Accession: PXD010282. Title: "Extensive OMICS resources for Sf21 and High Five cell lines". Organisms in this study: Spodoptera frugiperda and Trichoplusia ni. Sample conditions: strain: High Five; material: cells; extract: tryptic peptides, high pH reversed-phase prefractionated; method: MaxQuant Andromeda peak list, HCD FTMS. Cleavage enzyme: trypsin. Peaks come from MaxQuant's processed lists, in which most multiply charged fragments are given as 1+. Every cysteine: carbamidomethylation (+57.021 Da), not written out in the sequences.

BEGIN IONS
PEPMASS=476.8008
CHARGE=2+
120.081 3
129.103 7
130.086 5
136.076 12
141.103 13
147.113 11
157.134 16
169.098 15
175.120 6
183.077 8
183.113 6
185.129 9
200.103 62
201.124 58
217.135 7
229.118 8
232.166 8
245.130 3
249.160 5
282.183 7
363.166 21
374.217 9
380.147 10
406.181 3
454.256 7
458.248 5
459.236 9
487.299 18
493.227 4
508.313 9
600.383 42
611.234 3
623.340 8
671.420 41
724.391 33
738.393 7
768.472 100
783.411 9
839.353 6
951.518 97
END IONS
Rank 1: ALPALLQAR (99%)
Modified residues: none | Formula: C43H77N13O11 | Calculated monoisotopic mass: 951.5866 Da | Intensity explained: 35% | Cleavages seen: 6 of 8 | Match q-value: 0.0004 | Protein match: Tuberin (LOC113508080, A0A7E5X383) | Location: 711-719 | Observed mass: 951.587 Da
Identified fragments:
a2	157.134
y1	175.120
b2	185.129
b3	282.183
y3	374.217
y4	487.299
y5	600.383
y6	671.420
y7	768.472